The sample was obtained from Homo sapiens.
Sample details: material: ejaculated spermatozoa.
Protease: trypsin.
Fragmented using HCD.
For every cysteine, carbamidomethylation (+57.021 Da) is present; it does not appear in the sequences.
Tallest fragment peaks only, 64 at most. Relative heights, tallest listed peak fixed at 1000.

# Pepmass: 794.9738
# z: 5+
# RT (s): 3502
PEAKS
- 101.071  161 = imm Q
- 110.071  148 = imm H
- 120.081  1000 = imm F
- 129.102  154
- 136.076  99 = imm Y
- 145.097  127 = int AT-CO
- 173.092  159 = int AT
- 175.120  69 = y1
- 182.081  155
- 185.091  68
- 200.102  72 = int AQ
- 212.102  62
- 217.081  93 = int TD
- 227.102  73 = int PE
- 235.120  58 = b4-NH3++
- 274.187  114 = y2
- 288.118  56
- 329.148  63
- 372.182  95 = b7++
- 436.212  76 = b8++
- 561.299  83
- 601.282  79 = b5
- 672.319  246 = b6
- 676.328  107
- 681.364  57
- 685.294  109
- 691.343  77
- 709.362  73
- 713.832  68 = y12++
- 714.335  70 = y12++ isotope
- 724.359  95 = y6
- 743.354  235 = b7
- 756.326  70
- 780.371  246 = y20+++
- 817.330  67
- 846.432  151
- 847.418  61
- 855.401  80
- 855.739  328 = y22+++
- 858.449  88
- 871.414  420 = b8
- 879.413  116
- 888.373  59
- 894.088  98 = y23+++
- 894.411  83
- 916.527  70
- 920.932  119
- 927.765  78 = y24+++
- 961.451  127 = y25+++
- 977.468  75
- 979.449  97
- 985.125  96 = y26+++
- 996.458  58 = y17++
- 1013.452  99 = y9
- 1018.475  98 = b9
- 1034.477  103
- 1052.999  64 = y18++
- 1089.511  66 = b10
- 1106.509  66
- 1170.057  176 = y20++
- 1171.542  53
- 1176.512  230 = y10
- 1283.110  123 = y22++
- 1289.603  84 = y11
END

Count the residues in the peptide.
The peptide is 35 residues long.

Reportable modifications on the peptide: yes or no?
The answer is no.

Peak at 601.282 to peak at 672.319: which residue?
A gap of 71.037 fits alanine (A), residue mass 71.037.

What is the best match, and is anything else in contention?
KEIDDAAQFATTDPEPHLEELGHHIYSSDSSFEVR 0.99